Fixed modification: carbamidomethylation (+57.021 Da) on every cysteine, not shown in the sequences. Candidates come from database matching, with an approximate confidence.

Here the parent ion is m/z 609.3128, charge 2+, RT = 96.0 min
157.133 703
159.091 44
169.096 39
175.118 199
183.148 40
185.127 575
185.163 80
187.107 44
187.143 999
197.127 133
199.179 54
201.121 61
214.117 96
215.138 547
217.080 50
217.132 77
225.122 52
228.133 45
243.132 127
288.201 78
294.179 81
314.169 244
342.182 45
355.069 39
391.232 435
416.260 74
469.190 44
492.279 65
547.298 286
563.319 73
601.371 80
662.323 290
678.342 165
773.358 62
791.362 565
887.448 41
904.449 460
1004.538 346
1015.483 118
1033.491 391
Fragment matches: 175.118 = y1 +R; 288.201 = y2 +L; 416.260 = y3 +Q; 547.298 = y4 +M; 662.323 = y5 +D; 791.362 = y6 +E; 904.449 = y7 +I; 1033.491 = y8 +E; 185.127 = b2 +AL; 314.169 = b3 +E; 773.358 = y6-H2O; 1015.483 = y8-H2O; 157.133 = a2; 215.138 = int(LE-CO); 225.122 = int(LE-H2O); 243.132 = int(LE)
Peptide: ALEIEDMQLR - 0.99
Molecular formula: C51H88N14O18S | Explained intensity: 60% | Bond coverage: 8 of 9 | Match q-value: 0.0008

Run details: Enzymatic digestion was performed using trypsin. The instrument in this experiment was Q Exactive.